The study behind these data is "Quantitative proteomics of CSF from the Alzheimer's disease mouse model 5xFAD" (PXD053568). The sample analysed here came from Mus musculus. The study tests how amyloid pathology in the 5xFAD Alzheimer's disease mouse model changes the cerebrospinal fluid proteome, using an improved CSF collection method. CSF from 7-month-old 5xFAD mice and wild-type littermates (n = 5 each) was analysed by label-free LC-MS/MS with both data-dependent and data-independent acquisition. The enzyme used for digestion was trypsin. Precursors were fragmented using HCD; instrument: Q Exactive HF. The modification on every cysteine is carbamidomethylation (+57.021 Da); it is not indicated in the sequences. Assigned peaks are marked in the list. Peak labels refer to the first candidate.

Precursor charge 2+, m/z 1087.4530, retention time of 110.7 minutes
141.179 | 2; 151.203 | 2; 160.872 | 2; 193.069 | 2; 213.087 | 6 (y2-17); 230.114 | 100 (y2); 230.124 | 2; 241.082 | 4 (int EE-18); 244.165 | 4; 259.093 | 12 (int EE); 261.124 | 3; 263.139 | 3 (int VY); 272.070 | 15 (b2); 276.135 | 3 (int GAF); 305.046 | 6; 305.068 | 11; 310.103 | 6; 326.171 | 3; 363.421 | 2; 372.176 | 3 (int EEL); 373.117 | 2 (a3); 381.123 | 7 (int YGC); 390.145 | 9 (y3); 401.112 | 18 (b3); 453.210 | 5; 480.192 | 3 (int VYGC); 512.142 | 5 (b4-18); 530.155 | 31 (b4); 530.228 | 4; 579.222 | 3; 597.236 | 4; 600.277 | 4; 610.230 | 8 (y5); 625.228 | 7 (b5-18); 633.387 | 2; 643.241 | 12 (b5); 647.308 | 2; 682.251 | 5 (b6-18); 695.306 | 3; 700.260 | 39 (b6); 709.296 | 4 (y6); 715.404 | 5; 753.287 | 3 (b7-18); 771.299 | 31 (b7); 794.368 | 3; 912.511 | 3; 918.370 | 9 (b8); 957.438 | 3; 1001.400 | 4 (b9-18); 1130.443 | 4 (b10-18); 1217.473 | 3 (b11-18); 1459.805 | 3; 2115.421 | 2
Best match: [-17.0265]-QCEELGAFTESMVVYGCPN
Certainty: near certain
Mods: cyclisation to pyroglutamate on the N-terminus
Chemical formula: C92H136N22O33S3
Matched intensity: 79%
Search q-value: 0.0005
Protein match: Complement C3 (C3, P01027)
Location: 1645-1663
Taxon: Mus musculus
Residues the ladder does not order: Q1-C2, T9-V13, Y15-G16, P18-N19